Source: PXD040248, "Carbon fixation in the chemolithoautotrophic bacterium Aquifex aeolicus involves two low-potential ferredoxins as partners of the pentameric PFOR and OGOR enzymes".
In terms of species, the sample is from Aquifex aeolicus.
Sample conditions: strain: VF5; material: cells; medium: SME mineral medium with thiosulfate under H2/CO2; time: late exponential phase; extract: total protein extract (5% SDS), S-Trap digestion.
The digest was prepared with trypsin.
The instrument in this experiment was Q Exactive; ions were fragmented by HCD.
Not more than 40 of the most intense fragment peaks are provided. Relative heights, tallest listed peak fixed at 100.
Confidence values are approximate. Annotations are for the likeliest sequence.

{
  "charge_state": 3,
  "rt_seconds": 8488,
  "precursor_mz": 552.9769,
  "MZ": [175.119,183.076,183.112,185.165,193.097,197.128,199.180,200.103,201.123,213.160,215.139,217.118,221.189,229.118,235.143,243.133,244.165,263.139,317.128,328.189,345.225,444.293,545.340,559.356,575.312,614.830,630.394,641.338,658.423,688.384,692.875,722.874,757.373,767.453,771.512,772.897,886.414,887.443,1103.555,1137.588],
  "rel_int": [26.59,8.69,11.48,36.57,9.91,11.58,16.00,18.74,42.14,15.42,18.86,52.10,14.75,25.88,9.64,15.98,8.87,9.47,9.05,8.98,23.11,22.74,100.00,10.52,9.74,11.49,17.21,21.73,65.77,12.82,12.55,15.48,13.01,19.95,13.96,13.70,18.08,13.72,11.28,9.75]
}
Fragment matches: 175.119 -> y1 +R, 345.225 -> y3 +AV, 444.293 -> y4 +V, 545.340 -> y5 +T, 658.423 -> y6 +I, 771.512 -> y7 +I, 229.118 -> b2 +EV, 757.373 -> b8, 886.414 -> b9 +E, 201.123 -> a2, 185.165 -> VL-CO internal, 197.128 -> IT-H2O internal, 213.160 -> VL internal, 215.139 -> IT internal, 243.133 -> LE internal
Peptide: EVLEASGAEIITVAVR [confident]
Modified residues: none | Calculated monoisotopic mass: 1655.9094 Da | Bond coverage: 8 of 15 | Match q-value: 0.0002 | Protein: Thiazole synthase (thiG, O67926) | Protein positions: 39-54 | Protein's organism: Aquifex aeolicus | Precursor neutral mass: 1655.909 Da | Residues whose order the peaks leave open: E1-V2, L3-A8, A14-V15